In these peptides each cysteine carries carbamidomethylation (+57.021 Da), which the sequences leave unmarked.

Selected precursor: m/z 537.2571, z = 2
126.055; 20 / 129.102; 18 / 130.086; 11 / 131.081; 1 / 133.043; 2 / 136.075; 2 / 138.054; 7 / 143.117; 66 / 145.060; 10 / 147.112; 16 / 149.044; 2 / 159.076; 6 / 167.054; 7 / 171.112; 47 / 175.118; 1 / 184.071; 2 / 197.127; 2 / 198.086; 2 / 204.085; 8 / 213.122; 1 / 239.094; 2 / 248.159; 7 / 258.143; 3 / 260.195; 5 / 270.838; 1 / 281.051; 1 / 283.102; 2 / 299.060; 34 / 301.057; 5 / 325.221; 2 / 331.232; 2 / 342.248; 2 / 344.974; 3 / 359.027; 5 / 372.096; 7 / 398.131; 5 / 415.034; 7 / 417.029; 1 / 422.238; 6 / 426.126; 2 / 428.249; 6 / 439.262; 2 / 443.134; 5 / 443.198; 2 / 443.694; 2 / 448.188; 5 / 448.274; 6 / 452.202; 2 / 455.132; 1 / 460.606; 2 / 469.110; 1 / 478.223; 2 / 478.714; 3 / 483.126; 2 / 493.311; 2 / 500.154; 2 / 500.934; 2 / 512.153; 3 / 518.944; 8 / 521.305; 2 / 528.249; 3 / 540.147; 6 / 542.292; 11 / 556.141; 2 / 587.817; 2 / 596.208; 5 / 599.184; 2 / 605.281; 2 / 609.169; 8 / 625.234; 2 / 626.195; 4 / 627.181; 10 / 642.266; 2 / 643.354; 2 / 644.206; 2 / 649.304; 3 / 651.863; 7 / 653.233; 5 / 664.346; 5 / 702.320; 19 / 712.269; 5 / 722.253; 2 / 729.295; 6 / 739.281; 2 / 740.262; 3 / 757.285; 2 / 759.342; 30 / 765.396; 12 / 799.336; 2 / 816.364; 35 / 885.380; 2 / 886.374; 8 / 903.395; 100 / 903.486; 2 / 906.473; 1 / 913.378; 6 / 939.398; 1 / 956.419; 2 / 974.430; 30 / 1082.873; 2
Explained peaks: [(147.112, "y(1) +K"), (260.195, "y(2) +L"), (331.232, "y(3) +A"), (542.292, "y(5) +D[Dehydrated]N"), (702.320, "y(6) +C"), (759.342, "y(7) +G"), (816.364, "y(8) +G"), (903.395, "y(9) +S"), (452.202, "y(9)++"), (974.430, "y(10) +A"), (171.112, "b(2) +VA"), (258.143, "b(3) +S"), (129.102, "y(1)-H2O"), (130.086, "y(1)-NH3"), (428.249, "y(4)-NH3"), (799.336, "y(8)-NH3"), (885.380, "y(9)-H2O"), (886.374, "y(9)-NH3"), (443.198, "y(9)-H2O++"), (956.419, "y(10)-H2O"), (478.714, "y(10)-H2O++"), (143.117, "a(2)"), (528.249, "parent-H2O++"), (131.081, "AS-CO internal"), (145.060, "SG internal"), (159.076, "AS internal"), (283.102, "D[Dehydrated]NA internal"), (372.096, "CD[Dehydrated]N internal"), (443.134, "CD[Dehydrated]NA internal"), (133.043, "imm C(cam)")]
Top candidate: VASGGCD[Dehydrated]NALK, fairly confident, 90%
PTMs: dehydration on D7
Chemical formula: C43H72N14O16S
Monoisotopic mass: 1072.4971 Da
Precursor mass error: +2.3 ppm
Matched intensity: 61%
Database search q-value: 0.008
Species: Saccharomyces cerevisiae
Neutral mass: 1072.500 Da
Residues whose order the peaks leave open: D7-N8

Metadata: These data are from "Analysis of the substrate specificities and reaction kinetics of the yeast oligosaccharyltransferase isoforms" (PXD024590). In terms of species, the sample is from Saccharomyces cerevisiae. Experimental condition: strain: BY4742 derivative; material: purified oligosaccharyltransferase complex; genotype: OST3 complex only (ost6 deletion, OST3 overexpression, OST4-1D4 tag); extract: tryptic peptides, EndoH deglycosylated. Digestion was done with trypsin. MS/MS on Q Exactive, fragmentation by HCD.